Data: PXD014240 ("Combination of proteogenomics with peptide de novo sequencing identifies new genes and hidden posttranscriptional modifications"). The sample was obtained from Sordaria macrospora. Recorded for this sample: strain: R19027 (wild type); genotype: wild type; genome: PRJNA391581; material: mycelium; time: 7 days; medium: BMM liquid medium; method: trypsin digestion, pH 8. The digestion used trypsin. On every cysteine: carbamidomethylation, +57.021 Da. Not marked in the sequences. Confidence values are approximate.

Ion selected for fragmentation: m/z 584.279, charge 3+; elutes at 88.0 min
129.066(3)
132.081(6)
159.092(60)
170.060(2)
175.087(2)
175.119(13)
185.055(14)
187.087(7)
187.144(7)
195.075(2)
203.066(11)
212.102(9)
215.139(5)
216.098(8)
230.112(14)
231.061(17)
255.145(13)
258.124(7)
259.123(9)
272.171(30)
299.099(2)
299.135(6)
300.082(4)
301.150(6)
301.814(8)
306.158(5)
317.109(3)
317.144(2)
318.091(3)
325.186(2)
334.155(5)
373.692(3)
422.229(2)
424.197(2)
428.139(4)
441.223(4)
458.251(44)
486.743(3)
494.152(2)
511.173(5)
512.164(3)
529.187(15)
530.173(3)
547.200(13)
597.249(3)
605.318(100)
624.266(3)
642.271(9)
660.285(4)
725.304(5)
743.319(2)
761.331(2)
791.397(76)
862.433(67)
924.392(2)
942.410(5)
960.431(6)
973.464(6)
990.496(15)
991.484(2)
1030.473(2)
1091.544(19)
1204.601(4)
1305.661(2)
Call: DDSQTITQAWFWPR
Match confidence: 99%
Modified residues: none
Molecular formula: C80H111N21O24
Monoisotopic mass: 1749.8111 Da
Cleavages seen: 12 of 13
Protein's organism: Sordaria macrospora
Neutral mass: 1749.815 Da
Labelled peaks: [(175.119, "y1"), (272.171, "y2"), (458.251, "y3"), (605.318, "y4"), (791.397, "y5"), (862.433, "y6"), (990.496, "y7"), (1091.544, "y8"), (1305.661, "y10"), (231.061, "b2"), (318.091, "b3"), (547.200, "b5"), (660.285, "b6"), (761.331, "b7"), (960.431, "b9"), (255.145, "y2-NH3"), (441.223, "y3-NH3"), (973.464, "y7-NH3"), (300.082, "b3-H2O"), (428.139, "b4-H2O"), (529.187, "b5-H2O"), (530.173, "b5-NH3"), (642.271, "b6-H2O"), (743.319, "b7-H2O"), (942.410, "b9-H2O"), (203.066, "a2"), (187.144, "int. TI-CO"), (212.102, "int. QT-H2O"), (215.139, "int. TI"), (216.098, "int. SQ"), (230.112, "int. QT"), (258.124, "int. AW"), (299.135, "int. SQT-H2O"), (301.150, "int. TQA"), (306.158, "int. WF-CO"), (317.144, "int. SQT"), (334.155, "int. WF"), (159.092, "imm. W")]